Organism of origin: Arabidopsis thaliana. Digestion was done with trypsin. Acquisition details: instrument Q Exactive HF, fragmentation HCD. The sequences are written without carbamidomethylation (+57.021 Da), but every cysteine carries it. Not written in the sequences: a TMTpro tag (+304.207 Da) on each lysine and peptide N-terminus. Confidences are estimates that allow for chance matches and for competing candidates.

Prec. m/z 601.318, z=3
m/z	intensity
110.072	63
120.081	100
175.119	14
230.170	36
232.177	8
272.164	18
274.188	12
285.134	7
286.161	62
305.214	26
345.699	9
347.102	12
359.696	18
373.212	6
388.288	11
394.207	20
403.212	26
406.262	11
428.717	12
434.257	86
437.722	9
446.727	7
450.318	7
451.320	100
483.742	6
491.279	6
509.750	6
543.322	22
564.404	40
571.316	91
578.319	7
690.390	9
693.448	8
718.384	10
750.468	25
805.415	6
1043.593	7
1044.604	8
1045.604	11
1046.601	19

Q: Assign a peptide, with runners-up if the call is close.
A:
1) EHFSSCGEIK 99%

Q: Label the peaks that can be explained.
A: 451.320 y1, 120.081 F immonium, 571.316 b2, 434.257 b1, 110.072 H immonium, 286.161 b2^2+, 564.404 y2, 305.214 tag ion, 403.212 b4^2+, 750.468 y4, 543.322 a2, 394.207 b4-H2O^2+, 359.696 b3^2+, 347.102 int. CGE, 406.262 a1, 718.384 b3, 437.722 b5-H2O^2+, 690.390 a3, 693.448 y3, 285.134 int. HF, 446.727 b5^2+, 805.415 b4

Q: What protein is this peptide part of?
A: Nucleolin 1 (NUCL1, Q9FVQ1), residues 423 to 432; the same sequence is also encoded elsewhere (other genes: 4).